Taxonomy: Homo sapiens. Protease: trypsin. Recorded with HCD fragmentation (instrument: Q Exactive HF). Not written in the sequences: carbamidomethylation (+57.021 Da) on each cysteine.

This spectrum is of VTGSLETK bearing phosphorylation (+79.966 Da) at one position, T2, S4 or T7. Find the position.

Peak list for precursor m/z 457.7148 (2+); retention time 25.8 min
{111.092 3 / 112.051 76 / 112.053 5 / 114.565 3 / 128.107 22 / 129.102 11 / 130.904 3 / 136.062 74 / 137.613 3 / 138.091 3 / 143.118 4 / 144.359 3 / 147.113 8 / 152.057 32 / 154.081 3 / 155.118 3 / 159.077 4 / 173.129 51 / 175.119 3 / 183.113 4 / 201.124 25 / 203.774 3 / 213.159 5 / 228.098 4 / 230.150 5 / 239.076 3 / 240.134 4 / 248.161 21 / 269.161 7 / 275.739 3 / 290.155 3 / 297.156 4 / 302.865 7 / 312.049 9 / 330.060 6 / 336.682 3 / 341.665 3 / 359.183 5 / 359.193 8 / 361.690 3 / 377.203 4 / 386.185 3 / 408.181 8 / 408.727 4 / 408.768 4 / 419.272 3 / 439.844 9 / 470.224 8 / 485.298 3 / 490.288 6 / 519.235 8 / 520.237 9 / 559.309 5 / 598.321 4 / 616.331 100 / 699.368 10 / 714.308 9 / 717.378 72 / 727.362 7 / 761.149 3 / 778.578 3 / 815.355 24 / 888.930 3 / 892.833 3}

There is a fit between b_2 at 201.124 and y_6 at 714.308 and S4, and none between b_2 at 201.124 and y_6 at 714.308 and T2. y_2 at 248.161, y_3 at 377.203 and y_4 at 490.288: consistent with S4, not with T7. VTGS(ph)LETK, modified at S4.

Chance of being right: 0.99
Peaks accounted for: 129.102 = y_1-H2O; 147.113 = y_1; 159.077 = internal-TG; 173.129 = a_2; 183.113 = b_2-H2O; 201.124 = b_2; 230.150 = a_3; 240.134 = b_3-H2O; 248.161 = y_2; 359.193 = y_3-H2O; 377.203 = y_3; 408.181 = y_7 2+; 408.727 = precursor-H3PO4 2+; 490.288 = y_4; 559.309 = y_5-H3PO4; 616.331 = y_6-H3PO4; 714.308 = y_6; 717.378 = y_7-H3PO4; 815.355 = y_7